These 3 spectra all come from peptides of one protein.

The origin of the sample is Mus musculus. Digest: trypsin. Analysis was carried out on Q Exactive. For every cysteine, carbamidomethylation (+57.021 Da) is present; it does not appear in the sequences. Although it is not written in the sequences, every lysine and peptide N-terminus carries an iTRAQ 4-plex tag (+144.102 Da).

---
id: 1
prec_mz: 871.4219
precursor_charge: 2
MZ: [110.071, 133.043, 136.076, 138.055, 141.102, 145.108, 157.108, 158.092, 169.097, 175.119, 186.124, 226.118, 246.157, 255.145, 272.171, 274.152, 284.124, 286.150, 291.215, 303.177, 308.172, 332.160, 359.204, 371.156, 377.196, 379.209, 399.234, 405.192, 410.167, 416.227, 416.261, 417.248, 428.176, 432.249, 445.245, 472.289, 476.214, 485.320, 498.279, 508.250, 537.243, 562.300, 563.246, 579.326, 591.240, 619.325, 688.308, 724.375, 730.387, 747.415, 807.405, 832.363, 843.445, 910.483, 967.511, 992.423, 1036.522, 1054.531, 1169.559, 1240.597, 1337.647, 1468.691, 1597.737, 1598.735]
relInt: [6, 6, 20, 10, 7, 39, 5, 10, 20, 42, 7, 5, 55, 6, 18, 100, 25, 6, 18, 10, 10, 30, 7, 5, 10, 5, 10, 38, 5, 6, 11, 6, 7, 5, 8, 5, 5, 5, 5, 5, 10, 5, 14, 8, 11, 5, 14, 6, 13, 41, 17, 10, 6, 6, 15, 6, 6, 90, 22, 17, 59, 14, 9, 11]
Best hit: EMPADSGYPAYLGAR
Chance of being right: 99%
Assignments:
imm(Y) 136.08
internal-PA-CO 141.10
tag ion 145.11
y1-H2O 157.11
y1-NH3 158.09
internal-PA 169.10
y1 175.12
y2 246.16
b1 274.15
internal-PAD 284.12
y3-NH3 286.15
y3 303.18
internal-YPA 332.16
internal-PADS 371.16
a2 377.20
y4-NH3 399.23
b2 405.19
y4 416.26
internal-PADSG 428.18
internal-PAYL 445.25
y5-NH3 562.30
y5 579.33
internal-PADSGY 591.24
b5 688.31
y7-NH3 730.39
y7 747.42
b7 832.36
y8 910.48
y10-H2O 1036.52
y10 1054.53
y11 1169.56
y12 1240.60
y13 1337.65
y14 1468.69

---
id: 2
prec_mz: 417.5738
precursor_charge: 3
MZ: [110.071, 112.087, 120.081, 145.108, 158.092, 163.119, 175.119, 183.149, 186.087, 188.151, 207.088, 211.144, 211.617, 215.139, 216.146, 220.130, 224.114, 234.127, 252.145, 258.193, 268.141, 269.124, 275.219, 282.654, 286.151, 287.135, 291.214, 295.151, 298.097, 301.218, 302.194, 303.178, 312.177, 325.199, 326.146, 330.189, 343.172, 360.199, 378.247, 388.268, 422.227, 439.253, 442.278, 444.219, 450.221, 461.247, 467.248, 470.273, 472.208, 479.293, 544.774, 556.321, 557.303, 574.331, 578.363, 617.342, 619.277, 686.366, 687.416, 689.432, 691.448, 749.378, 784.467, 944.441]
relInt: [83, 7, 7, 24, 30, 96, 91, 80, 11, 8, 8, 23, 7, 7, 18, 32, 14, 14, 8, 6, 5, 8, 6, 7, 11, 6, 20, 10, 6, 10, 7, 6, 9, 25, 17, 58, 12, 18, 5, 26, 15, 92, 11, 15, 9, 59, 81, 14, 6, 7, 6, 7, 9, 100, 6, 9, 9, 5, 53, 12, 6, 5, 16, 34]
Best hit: ANHPLLTGQR
Chance of being right: 99%
Assignments:
imm(H) 110.07
imm(R-NH3) 112.09
tag ion 145.11
y1-NH3 158.09
y1 175.12
internal-PL-CO 183.15
internal-GQ 186.09
a1 188.15
internal-PL 211.14
internal-LT 215.14
b1 216.15
b3^2 234.13
internal-TGQ-H2O 269.12
b4^2 282.65
y2-NH3 286.15
internal-TGQ 287.14
a2 302.19
y2 303.18
b2-H2O 312.18
b2 330.19
y3-NH3 343.17
y3 360.20
a3 439.25
y4-NH3 444.22
b3-NH3 450.22
y4 461.25
b3 467.25
y5-H2O 556.32
y5-NH3 557.30
y5 574.33
y6 687.42
y7 784.47

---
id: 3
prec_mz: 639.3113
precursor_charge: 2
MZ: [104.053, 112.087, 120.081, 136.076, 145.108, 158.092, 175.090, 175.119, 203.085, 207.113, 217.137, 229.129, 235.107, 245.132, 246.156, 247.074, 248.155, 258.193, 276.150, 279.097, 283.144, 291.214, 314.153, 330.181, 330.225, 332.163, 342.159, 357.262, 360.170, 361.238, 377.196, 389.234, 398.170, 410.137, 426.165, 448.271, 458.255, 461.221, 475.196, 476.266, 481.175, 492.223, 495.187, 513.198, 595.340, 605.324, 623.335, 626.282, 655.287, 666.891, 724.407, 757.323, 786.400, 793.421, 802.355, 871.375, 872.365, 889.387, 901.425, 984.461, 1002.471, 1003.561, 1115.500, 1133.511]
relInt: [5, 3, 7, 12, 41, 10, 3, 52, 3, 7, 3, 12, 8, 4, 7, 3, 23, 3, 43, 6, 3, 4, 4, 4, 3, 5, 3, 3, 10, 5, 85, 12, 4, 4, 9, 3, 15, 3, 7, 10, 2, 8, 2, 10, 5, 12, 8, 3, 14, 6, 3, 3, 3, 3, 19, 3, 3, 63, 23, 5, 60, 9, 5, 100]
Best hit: MISFYDMAR
Chance of being right: 99%
Assignments:
imm(M) 104.05
imm(R-NH3) 112.09
imm(F) 120.08
imm(Y) 136.08
tag ion 145.11
y1-NH3 158.09
internal-MA-CO 175.09
y1 175.12
internal-MA 203.09
internal-SF-CO 207.11
y2-NH3 229.13
internal-SF 235.11
y2 246.16
internal-DM 247.07
a1 248.16
b1 276.15
internal-YD 279.10
y3-NH3 360.17
a2 361.24
y3 377.20
b2 389.23
internal-SFY 398.17
internal-YDM 410.14
internal-FYD 426.17
a3 448.27
b3-H2O 458.26
y4-NH3 475.20
b3 476.27
internal-YDMA 481.18
y4 492.22
internal-SFYD 513.20
a4 595.34
b4-H2O 605.32
b4 623.34
y5 655.29
b5 786.40
y6 802.36
y7-H2O 871.38
y7-NH3 872.37
y7 889.39
b6 901.43
y8-H2O 984.46
y8 1002.47

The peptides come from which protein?
V-type proton ATPase catalytic subunit A (Atp6v1a, P50516).

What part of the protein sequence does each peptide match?
ANHPLLTGQR (223-232), EMPADSGYPAYLGAR (367-381), MISFYDMAR (544-552).

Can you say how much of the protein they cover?
Covered residues: 34/617 (6%).